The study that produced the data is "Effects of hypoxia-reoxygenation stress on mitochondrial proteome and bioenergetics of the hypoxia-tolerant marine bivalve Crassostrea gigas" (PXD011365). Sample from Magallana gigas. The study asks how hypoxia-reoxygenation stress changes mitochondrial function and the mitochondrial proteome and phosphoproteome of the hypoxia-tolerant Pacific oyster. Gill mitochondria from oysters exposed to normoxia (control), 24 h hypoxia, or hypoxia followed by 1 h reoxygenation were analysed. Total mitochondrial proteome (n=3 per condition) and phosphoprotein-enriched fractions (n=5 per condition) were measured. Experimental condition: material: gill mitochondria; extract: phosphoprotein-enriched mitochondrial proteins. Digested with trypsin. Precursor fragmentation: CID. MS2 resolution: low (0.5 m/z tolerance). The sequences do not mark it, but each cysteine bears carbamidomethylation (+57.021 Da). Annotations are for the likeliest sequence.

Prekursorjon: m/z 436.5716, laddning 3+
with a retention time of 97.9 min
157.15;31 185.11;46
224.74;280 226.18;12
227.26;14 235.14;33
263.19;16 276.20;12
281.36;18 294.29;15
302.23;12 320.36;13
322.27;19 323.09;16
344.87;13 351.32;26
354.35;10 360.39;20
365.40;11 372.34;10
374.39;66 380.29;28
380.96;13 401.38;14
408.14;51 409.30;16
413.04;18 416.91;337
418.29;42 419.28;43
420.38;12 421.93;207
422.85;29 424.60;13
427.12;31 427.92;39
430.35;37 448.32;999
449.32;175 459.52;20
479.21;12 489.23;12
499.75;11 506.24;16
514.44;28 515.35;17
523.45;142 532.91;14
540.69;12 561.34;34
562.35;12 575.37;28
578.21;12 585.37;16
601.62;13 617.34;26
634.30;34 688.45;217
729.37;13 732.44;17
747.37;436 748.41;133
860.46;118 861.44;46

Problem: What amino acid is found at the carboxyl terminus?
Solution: The residue is lysine (K).

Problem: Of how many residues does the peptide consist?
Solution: 11 residues in total.

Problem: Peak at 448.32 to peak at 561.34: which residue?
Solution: A difference of 113.02 is observed; it matches leucine or isoleucine (L/I), residue mass 113.08.

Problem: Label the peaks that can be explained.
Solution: 351.32 is y3; 448.32 is y4; 224.74 is y4++; 561.34 is y5; 523.45 is y9++; 634.30 is b5; 747.37 is b6; 374.39 is b6++; 860.46 is b7; 514.44 is y9-H2O++; 617.34 is b5-NH3; 421.93 is b7-H2O++; 235.14 is a2; 449.32 is y4 iso1; 562.35 is y5 iso1; 748.41 is b6 iso1; 861.44 is b7 iso1

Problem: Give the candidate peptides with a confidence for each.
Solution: DFQDKLIPGFK [confident, 99%]

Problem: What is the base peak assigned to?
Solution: The ion y4 accounts for m/z 448.32: the last 4 residues (PGFK), charge 1+.

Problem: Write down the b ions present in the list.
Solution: b5, b6 and b7.